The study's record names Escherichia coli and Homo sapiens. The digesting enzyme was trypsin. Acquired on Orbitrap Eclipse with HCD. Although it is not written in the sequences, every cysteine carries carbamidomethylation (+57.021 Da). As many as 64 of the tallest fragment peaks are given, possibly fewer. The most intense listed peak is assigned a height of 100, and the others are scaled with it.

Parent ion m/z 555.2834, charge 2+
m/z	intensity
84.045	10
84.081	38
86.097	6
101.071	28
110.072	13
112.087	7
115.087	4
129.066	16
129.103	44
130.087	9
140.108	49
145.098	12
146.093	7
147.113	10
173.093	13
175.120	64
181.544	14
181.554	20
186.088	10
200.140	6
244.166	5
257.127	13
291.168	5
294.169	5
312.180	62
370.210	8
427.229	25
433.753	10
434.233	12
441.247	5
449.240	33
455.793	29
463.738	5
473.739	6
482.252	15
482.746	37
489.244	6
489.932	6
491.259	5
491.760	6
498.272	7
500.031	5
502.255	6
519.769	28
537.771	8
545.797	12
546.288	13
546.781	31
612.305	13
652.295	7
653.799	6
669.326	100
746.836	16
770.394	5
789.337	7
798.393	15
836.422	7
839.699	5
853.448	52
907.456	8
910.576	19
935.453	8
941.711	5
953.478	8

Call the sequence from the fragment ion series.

A precursor at m/z 555.2834 with charge 2+ means a neutral mass of 1108.552 Da.

In the y series, reading runs from the C-terminus and begins at water plus a proton (19.018):
y1 175.120: +156.102 = R
y2 312.180: +137.060 = H
y3 449.240: +137.060 = H
y4 612.305: +163.065 = Y
y5 669.326: +57.021 = G
y? 853.448: +184.122 = a gap that could be A + L/I
End of the y ladder to MH+: 256.11 = a gap consistent with Q + Q

Beginning at a proton (1.007), read the b ions from the N-terminus:
b? 129.066: +128.059 = a gap that could be Q, or A + G
b? 257.127: +128.061 = Q
b? 441.247: +184.120 = a gap that could be A + L/I
b? 498.272: +57.025 = G
b? 798.393: +300.121 = a gap that could be H + Y, or N + W
b? 935.453: +137.060 = H
Subtracting water and the last b ion from MH+: 156.10 = R

Reading, N- to C-terminus: [128.059 Da]Q[184.120 Da]GYHHR (unresolved stretches are given as masses).

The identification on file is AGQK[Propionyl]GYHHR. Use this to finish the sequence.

128.059: AG, 128.059 by calculation
184.120: K[Propionyl], 184.121 by calculation
The peptide's calculated mass is 1108.553 Da.

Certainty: good
Labelled peaks:
84.045: imm Q-NH3
101.071: a2+
110.072: imm H
112.087: imm R-NH3
129.066: b2+
175.120: y1+
186.088: int(GQ)
257.127: b3+
294.169: y2-H2O+
312.180: y2+
370.210: int(GQK[Propionyl])
427.229: y6++
441.247: b4+
449.240: y3+
482.746: y7-NH3++
491.259: y7++
491.760: y7++ M+1
498.272: b5+
519.769: y8++
546.288: parent-H2O++
546.781: parent-NH3++
612.305: y4+
652.295: y5-NH3+
669.326: y5+
798.393: b7+
836.422: y6-NH3+
853.448: y6+
907.456: a8+
935.453: b8+